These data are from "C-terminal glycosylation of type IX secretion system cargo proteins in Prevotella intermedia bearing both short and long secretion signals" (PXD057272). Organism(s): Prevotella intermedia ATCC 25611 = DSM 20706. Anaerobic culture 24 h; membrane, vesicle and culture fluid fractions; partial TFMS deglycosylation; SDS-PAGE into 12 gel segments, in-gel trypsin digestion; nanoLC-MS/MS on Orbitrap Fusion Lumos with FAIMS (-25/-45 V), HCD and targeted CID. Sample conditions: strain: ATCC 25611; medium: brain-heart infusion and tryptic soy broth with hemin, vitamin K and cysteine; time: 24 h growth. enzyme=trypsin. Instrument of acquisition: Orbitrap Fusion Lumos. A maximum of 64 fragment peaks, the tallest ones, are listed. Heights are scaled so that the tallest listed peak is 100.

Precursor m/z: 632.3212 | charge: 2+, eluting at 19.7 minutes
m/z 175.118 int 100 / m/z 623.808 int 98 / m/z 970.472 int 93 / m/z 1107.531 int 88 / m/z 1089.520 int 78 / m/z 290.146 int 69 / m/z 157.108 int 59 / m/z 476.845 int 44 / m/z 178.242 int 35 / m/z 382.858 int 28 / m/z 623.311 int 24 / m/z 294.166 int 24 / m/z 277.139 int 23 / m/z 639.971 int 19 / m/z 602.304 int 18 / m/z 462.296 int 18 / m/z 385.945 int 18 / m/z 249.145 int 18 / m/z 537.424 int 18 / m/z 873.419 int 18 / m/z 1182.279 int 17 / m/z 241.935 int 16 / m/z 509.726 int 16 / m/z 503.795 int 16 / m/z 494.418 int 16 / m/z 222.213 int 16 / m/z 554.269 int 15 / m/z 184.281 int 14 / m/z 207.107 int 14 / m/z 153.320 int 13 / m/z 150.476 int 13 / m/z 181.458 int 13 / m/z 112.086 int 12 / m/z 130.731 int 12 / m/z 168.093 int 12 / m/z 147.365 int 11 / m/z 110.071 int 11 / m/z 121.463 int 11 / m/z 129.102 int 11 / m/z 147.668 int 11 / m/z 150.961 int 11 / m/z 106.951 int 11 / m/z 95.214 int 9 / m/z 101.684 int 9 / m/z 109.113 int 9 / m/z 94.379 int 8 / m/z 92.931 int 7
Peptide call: RHPVFHAEDR 99%
PTMs: none
Matched intensity: 58%
Backbone bonds with an ion: 5 of 9
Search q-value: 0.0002
Observed mass: 1262.628 Da
Residues whose order the peaks leave open: V4-E8
Fragment assignments: 110.071 -> immonium H; 112.086 -> immonium R-NH3; 157.108 -> y1-H2O; 175.118 -> y1; 277.139 -> b2-NH3; 290.146 -> y2; 294.166 -> b2; 554.269 -> y9^2; 623.311 -> precursor-H2O^2; 623.808 -> precursor-NH3^2; 873.419 -> y7; 970.472 -> y8; 1089.520 -> b9; 1107.531 -> y9